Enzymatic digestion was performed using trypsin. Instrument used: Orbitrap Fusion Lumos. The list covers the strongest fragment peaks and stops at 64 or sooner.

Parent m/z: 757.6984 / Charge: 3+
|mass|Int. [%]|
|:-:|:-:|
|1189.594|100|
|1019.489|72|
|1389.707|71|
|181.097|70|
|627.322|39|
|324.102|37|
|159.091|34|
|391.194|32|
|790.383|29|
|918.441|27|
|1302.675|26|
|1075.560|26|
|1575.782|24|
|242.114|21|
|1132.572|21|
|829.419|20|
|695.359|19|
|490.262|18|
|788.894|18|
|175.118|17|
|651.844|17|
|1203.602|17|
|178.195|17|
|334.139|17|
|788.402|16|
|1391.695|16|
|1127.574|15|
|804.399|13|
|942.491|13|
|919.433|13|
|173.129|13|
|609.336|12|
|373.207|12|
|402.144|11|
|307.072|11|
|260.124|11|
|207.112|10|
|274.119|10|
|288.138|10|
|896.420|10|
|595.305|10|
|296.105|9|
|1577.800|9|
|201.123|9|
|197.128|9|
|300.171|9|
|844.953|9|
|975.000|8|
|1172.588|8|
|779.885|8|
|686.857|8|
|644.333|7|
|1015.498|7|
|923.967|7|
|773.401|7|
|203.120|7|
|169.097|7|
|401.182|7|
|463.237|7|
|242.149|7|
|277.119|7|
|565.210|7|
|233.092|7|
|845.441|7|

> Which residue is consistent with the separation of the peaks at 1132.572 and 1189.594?
The residue matching the gap of 57.022 is glycine (G), residue mass 57.021.

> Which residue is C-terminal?
Residue: arginine (R).

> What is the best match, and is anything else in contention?
YC[+57.0215]TSALWSLGLTQYHVSER (99%)

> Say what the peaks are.
* 175.118 = y1
* 391.194 = y3
* 490.262 = y4
* 627.322 = y5
* 790.383 = y6
* 918.441 = y7
* 1019.489 = y8
* 1132.572 = y9
* 1189.594 = y10
* 595.305 = y10++
* 1302.675 = y11
* 651.844 = y11++
* 1389.707 = y12
* 695.359 = y12++
* 1575.782 = y13
* 788.402 = y13++
* 844.953 = y14++
* 923.967 = y16++
* 324.102 = b2
* 779.885 = y13-NH3++
* 565.210 = b5-H2O
* 296.105 = a2
* 173.129 = int SL-CO
* 201.123 = int SL
* 242.114 = int TSA-H2O
* 260.124 = int TSA
* 274.119 = int WS
* 300.171 = int LW
* 373.207 = int TSAL
* 159.091 = imm. W

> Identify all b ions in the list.
b2.

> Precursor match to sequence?
Calculation gives m/z 757.7003, hence an error of -2.5 ppm.

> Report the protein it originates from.
Aquaporin-11 (AQP11, Q8NBQ7), residues 133 to 151.

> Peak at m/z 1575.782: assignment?
The signal at m/z 1575.782 is annotated y13: the last 13 residues (WSLGLTQYHVSER), charge 1+.